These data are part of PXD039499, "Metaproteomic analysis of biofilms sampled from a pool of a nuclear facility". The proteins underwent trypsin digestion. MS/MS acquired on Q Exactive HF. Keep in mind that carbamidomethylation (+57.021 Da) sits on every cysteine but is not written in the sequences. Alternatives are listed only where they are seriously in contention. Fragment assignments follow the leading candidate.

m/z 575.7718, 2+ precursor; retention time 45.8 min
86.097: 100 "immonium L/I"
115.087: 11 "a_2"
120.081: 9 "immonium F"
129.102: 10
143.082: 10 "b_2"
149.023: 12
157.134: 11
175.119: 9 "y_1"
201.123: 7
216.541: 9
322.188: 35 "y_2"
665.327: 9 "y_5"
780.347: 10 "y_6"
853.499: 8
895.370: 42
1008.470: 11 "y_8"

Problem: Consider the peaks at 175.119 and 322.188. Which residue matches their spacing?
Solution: Here the gap is 147.069, a match for phenylalanine (F) with its residue mass of 147.068.

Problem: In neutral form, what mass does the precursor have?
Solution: 1149.529 Da, obtained as 2 × (m/z − 1.00728).

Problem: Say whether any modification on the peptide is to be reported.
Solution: No, there is none to report.

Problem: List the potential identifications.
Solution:
1) AALDDDLDFR (99%)

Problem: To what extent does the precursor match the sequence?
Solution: We calculate m/z 575.7724, so the error is -1.0 ppm.

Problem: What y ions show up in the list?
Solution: y1, y2, y5, y6 and y8.

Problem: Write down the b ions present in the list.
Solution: b2.

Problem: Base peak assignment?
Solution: The signal at m/z 86.097 corresponds to immonium L/I, namely the immonium ion of leucine or isoleucine.